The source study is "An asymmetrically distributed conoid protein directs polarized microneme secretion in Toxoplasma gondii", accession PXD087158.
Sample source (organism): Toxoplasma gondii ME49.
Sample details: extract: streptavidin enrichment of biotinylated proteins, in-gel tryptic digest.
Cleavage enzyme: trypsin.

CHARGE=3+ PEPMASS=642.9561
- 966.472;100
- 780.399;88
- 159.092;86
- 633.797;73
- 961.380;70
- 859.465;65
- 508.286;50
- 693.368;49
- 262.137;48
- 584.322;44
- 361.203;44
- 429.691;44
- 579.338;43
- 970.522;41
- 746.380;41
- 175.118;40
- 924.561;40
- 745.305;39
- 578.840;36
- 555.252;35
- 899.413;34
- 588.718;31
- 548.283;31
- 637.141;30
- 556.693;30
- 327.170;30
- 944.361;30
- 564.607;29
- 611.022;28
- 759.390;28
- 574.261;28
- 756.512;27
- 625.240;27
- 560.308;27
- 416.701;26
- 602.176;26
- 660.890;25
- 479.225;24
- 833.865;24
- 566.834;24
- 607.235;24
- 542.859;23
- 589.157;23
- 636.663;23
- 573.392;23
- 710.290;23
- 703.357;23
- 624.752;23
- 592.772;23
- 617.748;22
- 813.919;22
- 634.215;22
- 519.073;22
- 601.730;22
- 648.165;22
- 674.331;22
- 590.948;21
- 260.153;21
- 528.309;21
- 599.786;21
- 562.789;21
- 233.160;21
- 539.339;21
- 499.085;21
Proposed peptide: QRGDC(cam)QSEWSNAFVSR (very likely)
Molecular formula: C79H119N27O28S; Precursor error: +1.4 ppm; Intensity explained: 28%; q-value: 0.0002; From protein: Photosensitized INA-labeled protein PHIL1 (PHIL1, A0A125YLV0); Location: 114-129; Order not shown by the fragments: Q1-Q6, S7-E8, N11-A12, F13-S15
Peak identities:
- 966.472;100 "y8"
- 780.399;88 "y7"
- 159.092;86 "imm. W"
- 633.797;73 "?"
- 961.380;70 "b8"
- 859.465;65 "?"
- 508.286;50 "y4"
- 693.368;49 "y6"
- 262.137;48 "?"
- 584.322;44 "?"
- 361.203;44 "?"
- 429.691;44 "?"
- 579.338;43 "?"
- 970.522;41 "?"
- 746.380;41 "?"
- 175.118;40 "y1"
- 924.561;40 "?"
- 745.305;39 "b6"
- 578.840;36 "?"
- 555.252;35 "?"
- 899.413;34 "?"
- 588.718;31 "?"
- 548.283;31 "?"
- 637.141;30 "?"
- 556.693;30 "?"
- 327.170;30 "?"
- 944.361;30 "b8-NH3"
- 564.607;29 "?"
- 611.022;28 "?"
- 759.390;28 "?"
- 574.261;28 "?"
- 756.512;27 "?"
- 625.240;27 "?"
- 560.308;27 "?"
- 416.701;26 "?"
- 602.176;26 "?"
- 660.890;25 "?"
- 479.225;24 "?"
- 833.865;24 "?"
- 566.834;24 "?"
- 607.235;24 "?"
- 542.859;23 "?"
- 589.157;23 "?"
- 636.663;23 "?"
- 573.392;23 "?"
- 710.290;23 "b12(2+)"
- 703.357;23 "?"
- 624.752;23 "?"
- 592.772;23 "?"
- 617.748;22 "b10(2+)"
- 813.919;22 "?"
- 634.215;22 "?"
- 519.073;22 "?"
- 601.730;22 "?"
- 648.165;22 "?"
- 674.331;22 "?"
- 590.948;21 "?"
- 260.153;21 "?"
- 528.309;21 "?"
- 599.786;21 "?"
- 562.789;21 "?"
- 233.160;21 "?"
- 539.339;21 "?"
- 499.085;21 "?"